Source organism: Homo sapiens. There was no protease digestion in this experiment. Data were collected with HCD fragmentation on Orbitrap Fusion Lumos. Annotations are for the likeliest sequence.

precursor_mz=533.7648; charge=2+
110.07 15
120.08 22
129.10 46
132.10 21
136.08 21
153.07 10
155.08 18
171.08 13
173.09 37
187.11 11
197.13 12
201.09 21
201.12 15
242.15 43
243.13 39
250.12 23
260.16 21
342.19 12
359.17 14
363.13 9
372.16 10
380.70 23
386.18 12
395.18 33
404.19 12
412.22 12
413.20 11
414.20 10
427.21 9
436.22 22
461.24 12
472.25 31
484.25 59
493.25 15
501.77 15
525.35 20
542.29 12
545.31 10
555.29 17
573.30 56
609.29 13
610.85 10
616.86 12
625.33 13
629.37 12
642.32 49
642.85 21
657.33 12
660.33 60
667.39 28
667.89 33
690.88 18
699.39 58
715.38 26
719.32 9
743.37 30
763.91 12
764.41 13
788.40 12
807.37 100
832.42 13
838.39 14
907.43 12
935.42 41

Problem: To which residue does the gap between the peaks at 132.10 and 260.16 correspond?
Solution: The step is 128.06; glutamine (Q) has residue mass 128.06 and matches it.

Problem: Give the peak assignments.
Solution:
* 132.10 = y1 +L
* 260.16 = y2 +Q
* 359.17 = b3 +SRD
* 472.25 = b4 +L
* 573.30 = b5 +T
* 660.33 = b6 +S
* 807.37 = b7 +M(+15.99)
* 404.19 = b7^2
* 935.42 = b8 +Q
* 242.15 = y2-H2O
* 243.13 = y2-NH3
* 555.29 = b5-H2O
* 642.32 = b6-H2O
* 743.37 = b7-CH4SO
* 395.18 = b7-H2O^2
* 545.31 = a5
* 907.43 = a8
* 501.77 = precursor-CH4SO^2
* 363.13 = int SM(+15.99)Q

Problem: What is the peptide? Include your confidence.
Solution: SRDLTSM(+15.99)QL
Estimated probability: 0.99

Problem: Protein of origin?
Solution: Probable phospholipid-transporting ATPase IIB (ATP9B, O43861), residues 607 to 615.